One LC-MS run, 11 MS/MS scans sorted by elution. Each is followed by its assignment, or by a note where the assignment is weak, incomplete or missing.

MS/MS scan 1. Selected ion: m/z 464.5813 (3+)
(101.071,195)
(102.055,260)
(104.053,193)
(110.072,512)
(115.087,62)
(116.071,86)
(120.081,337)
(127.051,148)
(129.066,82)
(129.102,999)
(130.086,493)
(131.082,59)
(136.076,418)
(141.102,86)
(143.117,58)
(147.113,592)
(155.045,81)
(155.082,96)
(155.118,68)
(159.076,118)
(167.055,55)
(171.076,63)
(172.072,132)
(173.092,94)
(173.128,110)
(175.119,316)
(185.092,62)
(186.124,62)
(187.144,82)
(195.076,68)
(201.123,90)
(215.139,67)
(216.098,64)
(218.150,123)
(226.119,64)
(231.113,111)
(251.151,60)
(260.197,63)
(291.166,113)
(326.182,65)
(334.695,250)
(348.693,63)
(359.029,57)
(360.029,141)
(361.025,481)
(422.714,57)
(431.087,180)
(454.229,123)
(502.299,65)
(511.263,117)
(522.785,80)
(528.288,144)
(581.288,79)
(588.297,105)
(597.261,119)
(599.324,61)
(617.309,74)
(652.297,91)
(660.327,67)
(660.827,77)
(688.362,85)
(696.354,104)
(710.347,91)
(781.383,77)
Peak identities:
- 147.113: y1 +K
- 291.166: y3 +SG
- 454.229: y4 +Y
- 696.354: y6 +EI
- 528.288: b4
- 348.693: b6^2+ +PA
- 129.102: y1-H2O
- 130.086: y1-NH3
- 186.124: y2-H2O
- 511.263: b4-NH3
- 102.055: imm. E
- 136.076: imm. Y
Sequence: KRENPAEIYSGK, 90%
Order not fixed by the main ion series: K1-N4, P5-A6, E7-I8, S10-G11

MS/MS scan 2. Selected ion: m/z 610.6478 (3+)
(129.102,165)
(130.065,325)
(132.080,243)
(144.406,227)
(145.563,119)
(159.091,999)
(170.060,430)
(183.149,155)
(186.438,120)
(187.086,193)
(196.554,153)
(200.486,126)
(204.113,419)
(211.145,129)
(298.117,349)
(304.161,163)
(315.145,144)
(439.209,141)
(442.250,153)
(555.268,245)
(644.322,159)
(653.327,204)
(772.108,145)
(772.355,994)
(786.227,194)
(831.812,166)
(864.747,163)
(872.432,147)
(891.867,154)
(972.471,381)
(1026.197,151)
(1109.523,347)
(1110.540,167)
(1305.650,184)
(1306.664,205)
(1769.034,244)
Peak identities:
- 304.161: y2 +ER
- 772.355: y6
- 972.471: y8 +TV
- 1109.523: y9 +H
- 555.268: y9^2+
- 1305.650: y11 +PV
- 653.327: y11^2+
- 315.145: b2 +WQ
- 644.322: y11-H2O^2+
- 298.117: b2-NH3
- 183.149: internal PI-CO
- 211.145: internal PI
- 159.091: imm. W
- 1306.664: y11 M+1
Sequence: WQPIPVHTVPQNEER, 90%
Order not fixed by the main ion series: W1-Q2, P3-I4, P5-V6, T8-V9, P10-E13, E14-R15

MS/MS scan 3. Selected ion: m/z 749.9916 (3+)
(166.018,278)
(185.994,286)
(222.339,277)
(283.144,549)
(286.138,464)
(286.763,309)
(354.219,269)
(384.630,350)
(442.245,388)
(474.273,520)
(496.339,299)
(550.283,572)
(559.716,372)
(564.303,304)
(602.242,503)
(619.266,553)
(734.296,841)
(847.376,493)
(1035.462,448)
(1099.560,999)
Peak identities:
- 619.266: y5
- 734.296: y6 +D
- 847.376: y7 +I
- 1035.462: y9 +ST
- 602.242: y5-NH3
- 283.144: a2
Sequence: FYTSHNGMQFSTIDQDNDK, 60%

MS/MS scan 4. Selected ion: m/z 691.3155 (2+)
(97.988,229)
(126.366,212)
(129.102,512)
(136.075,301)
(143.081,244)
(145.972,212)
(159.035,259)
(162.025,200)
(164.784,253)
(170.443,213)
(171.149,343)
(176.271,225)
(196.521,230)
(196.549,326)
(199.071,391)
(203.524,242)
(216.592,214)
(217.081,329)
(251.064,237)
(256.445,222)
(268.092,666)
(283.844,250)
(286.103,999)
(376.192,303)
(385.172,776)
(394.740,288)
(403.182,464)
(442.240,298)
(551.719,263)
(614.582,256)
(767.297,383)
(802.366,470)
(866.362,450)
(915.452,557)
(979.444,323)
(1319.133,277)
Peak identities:
- 376.192: y3 +NSR
- 767.297: y6 +EM[+15.9949]D
- 866.362: y7 +V
- 979.444: y8 +I
- 217.081: b2 +DT
- 403.182: b4 +SV
- 802.366: y7-CH4SO
- 915.452: y8-CH4SO
- 199.071: b2-H2O
- 286.103: b3-H2O
- 385.172: b4-H2O
Sequence: DTSVIVEM[+15.9949]DNSR, 90%
Order not fixed by the main ion series: D1-T2, S3-V4, E7-D9, N10-R12

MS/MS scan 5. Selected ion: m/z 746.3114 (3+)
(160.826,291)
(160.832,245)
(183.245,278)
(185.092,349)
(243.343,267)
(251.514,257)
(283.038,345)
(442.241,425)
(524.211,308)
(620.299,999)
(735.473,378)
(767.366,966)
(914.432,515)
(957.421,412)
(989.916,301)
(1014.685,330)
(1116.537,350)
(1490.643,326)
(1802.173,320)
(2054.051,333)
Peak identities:
- 620.299: y6
- 767.366: y7 +F
- 914.432: y8 +F
- 1116.537: y10 +TT
Sequence: QSGSC[+57.0215]HDDSFTTFFSETGAR, 60%

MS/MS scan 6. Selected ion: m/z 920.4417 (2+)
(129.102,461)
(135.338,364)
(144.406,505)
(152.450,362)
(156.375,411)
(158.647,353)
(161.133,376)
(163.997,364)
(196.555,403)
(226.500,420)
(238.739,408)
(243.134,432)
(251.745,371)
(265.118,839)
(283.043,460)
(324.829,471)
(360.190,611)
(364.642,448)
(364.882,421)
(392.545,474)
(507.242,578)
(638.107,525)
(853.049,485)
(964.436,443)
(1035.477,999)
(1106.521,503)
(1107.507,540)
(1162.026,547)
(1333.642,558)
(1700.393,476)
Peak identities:
- 964.436: y10
- 1035.477: y11 +A
- 1106.521: y12 +A
- 1333.642: y14 +VQ
- 265.118: b2 +YT
- 507.242: b4 +LE
- 129.102: y1-H2O
- 360.190: b3-H2O
Sequence: YTLEVQAADMGGEGLTGK, 90%
Order not fixed by the main ion series: Y1-T2, L3-E4, V5-Q6, D9-K18

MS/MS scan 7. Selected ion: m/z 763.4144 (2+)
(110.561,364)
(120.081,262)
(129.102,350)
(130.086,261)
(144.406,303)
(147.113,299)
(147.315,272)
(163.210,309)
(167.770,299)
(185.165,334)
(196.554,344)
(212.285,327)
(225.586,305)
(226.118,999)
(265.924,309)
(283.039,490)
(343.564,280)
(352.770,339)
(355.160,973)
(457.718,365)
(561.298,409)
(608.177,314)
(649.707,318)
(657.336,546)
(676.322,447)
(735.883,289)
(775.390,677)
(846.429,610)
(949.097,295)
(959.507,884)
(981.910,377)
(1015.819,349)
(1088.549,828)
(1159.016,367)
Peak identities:
- 561.298: y5
- 676.322: y6 +D
- 775.390: y7 +V
- 846.429: y8 +A
- 959.507: y9 +L
- 1088.549: y10 +E
- 657.336: y12^2+ +PQ
- 185.165: a2
- 355.160: internal PQE
Sequence: VLPQELAVDLDASR, 99%
Order not fixed by the main ion series: V1-L2, P3-Q4, L10-R14

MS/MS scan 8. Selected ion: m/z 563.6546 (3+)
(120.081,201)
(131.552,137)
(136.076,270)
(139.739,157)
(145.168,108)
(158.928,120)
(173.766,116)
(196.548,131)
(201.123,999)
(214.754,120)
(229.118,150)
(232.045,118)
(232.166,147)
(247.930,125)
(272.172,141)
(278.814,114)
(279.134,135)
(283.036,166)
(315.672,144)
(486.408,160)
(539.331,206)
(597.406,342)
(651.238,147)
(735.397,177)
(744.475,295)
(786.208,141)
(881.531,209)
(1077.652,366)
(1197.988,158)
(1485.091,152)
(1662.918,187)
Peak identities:
- 272.172: y2 +PR
- 597.406: y5 +LVI
- 744.475: y6 +F
- 881.531: y7 +H
- 1077.652: y9 +PV
- 539.331: y9^2+
- 229.118: b2 +DI
- 201.123: a2
- 120.081: imm. F
Sequence: DISPQAPVHFLVIPR, 90%
Order not fixed by the main ion series: D1-I2, S3-A6, P7-V8, L11-I13, P14-R15

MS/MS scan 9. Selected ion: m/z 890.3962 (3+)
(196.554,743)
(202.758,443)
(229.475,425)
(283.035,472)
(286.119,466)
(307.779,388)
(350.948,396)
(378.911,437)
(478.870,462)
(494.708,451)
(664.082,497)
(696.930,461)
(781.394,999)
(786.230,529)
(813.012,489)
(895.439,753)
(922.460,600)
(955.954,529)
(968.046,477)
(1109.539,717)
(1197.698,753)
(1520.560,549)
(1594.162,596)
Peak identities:
- 781.394: y8
- 895.439: y9 +N
- 1109.539: y11 +DV
- 955.954: y18^2+
Sequence: DGWGDGGNAWGLM[+15.9949]QVDVNPQGGGHTK, 60%

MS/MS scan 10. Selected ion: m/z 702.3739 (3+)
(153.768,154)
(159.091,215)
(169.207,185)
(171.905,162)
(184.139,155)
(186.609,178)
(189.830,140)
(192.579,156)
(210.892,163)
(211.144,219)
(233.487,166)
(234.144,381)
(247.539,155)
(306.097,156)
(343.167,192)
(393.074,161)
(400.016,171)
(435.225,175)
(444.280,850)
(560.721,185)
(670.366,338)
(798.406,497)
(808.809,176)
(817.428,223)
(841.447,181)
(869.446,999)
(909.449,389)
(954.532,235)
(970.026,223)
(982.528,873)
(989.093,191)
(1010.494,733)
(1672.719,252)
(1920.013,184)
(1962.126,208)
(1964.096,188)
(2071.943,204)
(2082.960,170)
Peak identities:
- 234.144: y2 +SK
- 444.280: y4 +PL
- 909.449: y8
- 1010.494: y9 +T
- 343.167: b6^2+
- 798.406: b7 +L
- 869.446: b8 +A
- 435.225: b8^2+
- 982.528: b9 +L
- 841.447: a8
- 954.532: a9
- 211.144: internal PL
Sequence: RQDTSPLALITGMNYPLSK, 90%
Order not fixed by the main ion series: R1-P6, G12-Y15, P16-L17, S18-K19

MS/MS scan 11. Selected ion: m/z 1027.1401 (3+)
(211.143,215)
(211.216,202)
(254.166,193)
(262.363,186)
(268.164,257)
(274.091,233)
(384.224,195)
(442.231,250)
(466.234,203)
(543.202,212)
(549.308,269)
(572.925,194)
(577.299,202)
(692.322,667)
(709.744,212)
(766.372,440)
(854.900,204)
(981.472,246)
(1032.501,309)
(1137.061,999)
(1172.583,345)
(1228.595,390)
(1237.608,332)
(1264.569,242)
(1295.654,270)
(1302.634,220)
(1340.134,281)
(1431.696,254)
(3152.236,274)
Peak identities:
- 766.372: y7
- 1237.608: y11
- 1431.696: y13 +HG
- 981.472: y18^2+
- 1137.061: y21^2+ +PLT
- 1172.583: y22^2+ +A
- 1228.595: y23-NH3^2+
- 543.202: b6-CH4SO
Sequence: TDM[+15.9949]GGEEAPLTTQDSVHGMLNLMSSLSNK, 60%

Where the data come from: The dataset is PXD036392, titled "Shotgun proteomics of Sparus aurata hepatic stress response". The sample analysed here came from Sparus aurata. Sample conditions: material: liver; trial: overcrowding; time: 54 days. Protease: trypsin. The mass spectrometer was Q Exactive.